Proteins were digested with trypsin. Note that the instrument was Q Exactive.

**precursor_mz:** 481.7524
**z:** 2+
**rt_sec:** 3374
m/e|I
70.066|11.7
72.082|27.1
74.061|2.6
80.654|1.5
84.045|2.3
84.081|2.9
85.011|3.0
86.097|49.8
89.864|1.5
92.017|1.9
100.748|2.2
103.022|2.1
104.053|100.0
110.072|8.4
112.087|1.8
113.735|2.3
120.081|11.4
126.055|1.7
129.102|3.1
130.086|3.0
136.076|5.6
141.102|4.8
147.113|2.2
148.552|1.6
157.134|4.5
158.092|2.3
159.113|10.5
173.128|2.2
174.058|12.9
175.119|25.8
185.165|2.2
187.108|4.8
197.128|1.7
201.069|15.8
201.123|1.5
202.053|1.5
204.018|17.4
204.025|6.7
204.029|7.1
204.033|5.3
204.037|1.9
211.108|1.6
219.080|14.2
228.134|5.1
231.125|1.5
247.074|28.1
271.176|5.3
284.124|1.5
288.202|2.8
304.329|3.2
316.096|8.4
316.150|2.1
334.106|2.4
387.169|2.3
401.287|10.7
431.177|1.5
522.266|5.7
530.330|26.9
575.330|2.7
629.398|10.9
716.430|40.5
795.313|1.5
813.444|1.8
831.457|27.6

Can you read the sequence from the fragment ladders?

The precursor appears at m/z 481.7524 with charge 2+; its neutral mass is 961.490 Da.

y ions in order from the C-terminus, measured from water plus a proton (19.018):
y1 175.119: +156.101 = R
y2 288.202: +113.083 = L/I
y3 401.287: +113.085 = L/I
y4 530.330: +129.043 = E
y5 629.398: +99.068 = V
y6 716.430: +87.032 = S
y7 831.457: +115.027 = D
The last y ion falls 131.04 short of MH+, which corresponds to M

b series, N-terminal residue first, counted from a proton (1.007):
b2 247.074: +246.067 = a mass that would fit D + M
b3 334.106: +87.032 = S

The match is MDSVEILR (calculated mass 961.490 Da). Telling L from I takes more than these masses.

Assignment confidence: very high
What each peak is: 72.082 V immonium, 84.045 E-H2O immonium, 86.097 L/I immonium, 104.053 M immonium, 112.087 R-NH3 immonium, 158.092 y1-NH3+, 159.113 SV-CO internal, 175.119 y1+, 187.108 SV internal, 219.080 a2+, 247.074 b2+, 271.176 y2-NH3+, 288.202 y2+, 316.096 b3-H2O+, 316.150 SVE internal, 334.106 b3+, 401.287 y3+, 431.177 DSVE internal, 530.330 y4+, 629.398 y5+, 716.430 y6+, 813.444 y7-H2O+, 831.457 y7+